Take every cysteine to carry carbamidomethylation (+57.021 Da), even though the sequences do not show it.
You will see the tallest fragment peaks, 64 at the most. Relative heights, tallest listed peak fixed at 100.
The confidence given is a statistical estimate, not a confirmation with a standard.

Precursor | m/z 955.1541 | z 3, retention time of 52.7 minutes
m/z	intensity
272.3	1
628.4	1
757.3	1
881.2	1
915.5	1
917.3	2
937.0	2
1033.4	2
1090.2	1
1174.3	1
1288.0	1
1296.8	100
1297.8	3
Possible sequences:
- FSDVAGAEEEKQELVEVVEFLKDPR (toss-up, 60%)
- none of these (toss-up, 40%)
Matched peaks:
272.3	1	unknown
628.4	1	y5
757.3	1	unknown
881.2	1	unknown
915.5	1	unknown
917.3	2	unknown
937.0	2	unknown
1033.4	2	unknown
1090.2	1	unknown
1174.3	1	unknown
1288.0	1	unknown
1296.8	100	b23²⁺
1297.8	3	unknown

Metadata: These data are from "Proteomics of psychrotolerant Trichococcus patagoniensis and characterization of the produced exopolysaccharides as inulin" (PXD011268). The sample material stems from Trichococcus patagoniensis. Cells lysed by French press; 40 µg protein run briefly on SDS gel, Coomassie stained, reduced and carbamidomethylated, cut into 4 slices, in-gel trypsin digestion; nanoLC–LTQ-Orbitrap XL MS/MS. Experimental condition: strain: DSM 18806T; material: cells; treatment: growth at 30 °C; extract: French press lysate, in-gel tryptic digest; fraction: gel slice a. Proteins were cut into peptides with trypsin. Ion dissociation was performed by CID. Expect fragment mass errors of up to 0.5 m/z.